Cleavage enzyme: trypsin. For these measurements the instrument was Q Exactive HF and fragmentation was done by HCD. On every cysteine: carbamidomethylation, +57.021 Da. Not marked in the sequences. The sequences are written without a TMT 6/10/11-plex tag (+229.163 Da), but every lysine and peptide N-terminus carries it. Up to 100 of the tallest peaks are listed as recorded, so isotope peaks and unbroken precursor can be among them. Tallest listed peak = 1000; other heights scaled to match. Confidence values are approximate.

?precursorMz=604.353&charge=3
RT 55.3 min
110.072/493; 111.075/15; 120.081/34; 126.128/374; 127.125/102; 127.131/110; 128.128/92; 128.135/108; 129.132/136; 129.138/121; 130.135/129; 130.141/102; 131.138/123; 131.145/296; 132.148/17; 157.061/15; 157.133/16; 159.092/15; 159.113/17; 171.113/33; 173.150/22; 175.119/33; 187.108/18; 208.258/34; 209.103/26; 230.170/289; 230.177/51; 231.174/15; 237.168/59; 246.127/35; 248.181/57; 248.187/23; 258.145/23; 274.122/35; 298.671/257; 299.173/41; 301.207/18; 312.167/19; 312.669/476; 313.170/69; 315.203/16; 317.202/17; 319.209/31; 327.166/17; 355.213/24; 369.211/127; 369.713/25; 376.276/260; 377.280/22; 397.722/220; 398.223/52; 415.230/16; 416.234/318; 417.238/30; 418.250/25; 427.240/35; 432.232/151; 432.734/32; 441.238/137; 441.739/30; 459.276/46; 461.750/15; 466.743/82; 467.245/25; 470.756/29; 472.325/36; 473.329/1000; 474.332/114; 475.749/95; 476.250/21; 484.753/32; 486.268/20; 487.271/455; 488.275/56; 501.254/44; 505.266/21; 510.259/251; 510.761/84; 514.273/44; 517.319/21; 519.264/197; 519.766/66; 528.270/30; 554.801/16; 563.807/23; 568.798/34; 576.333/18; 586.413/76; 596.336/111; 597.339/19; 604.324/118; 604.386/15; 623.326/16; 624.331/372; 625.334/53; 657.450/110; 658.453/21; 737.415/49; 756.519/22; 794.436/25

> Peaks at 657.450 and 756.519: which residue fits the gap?
Subtraction gives 99.069, which matches the residue mass of valine (V) (99.068).

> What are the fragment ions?
376.276 y1 +K, 473.329 y2 +P, 237.168 y2++, 586.413 y3 +L, 657.450 y4 +A, 756.519 y5 +V, 301.207 b1 +A, 416.234 b2 +D, 487.271 b3 +A, 624.331 b4 +H, 312.669 b4++, 737.415 b5 +L, 369.211 b5++, 794.436 b6 +G, 397.722 b6++, 441.238 b7++ +S, 484.753 b8++ +S, 528.270 b9++ +S, 432.232 b7-H2O++, 475.749 b8-H2O++, 519.264 b9-H2O++, 568.798 b10-H2O++, 459.276 a3, 596.336 a4, 159.113 int(SV-CO), 171.113 int(LG), 187.108 int(SV), 209.103 int(AH), 258.145 int(LGS), 110.072 imm H, 230.170 tag ion, 126.128 reporter, 127.125 reporter, 127.131 reporter, 128.128 reporter, 128.135 reporter, 129.132 reporter, 129.138 reporter, 130.135 reporter, 130.141 reporter, 131.138 reporter, 131.145 reporter, 111.075 imm H M+1, 132.148 reporter M+1, 231.174 tag ion M+1, 313.170 b4++ M+1, 369.713 b5++ M+1, 377.280 y1 M+1, 398.223 b6++ M+1, 417.238 b2 M+1, 432.734 b7-H2O++ M+1, 441.739 b7++ M+1, 474.332 y2 M+1, 476.250 b8-H2O++ M+1, 488.275 b3 M+1, 519.766 b9-H2O++ M+1, 597.339 a4 M+1, 625.334 b4 M+1, 658.453 y4 M+1

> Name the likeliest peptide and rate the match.
* ADAHLGSSSVALPK: 0.99

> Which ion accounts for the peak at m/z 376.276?
The signal at m/z 376.276 corresponds to y1, namely the last residue (K), charge 1+.

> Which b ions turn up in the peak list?
b1, b2, b3, b4, b5, b6, b7, b8 and b9.

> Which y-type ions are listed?
y1, y2, y3, y4 and y5.

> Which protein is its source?
Torsin-1A-interacting protein 2 (TOR1AIP2, Q8NFQ8), residues 128 to 141.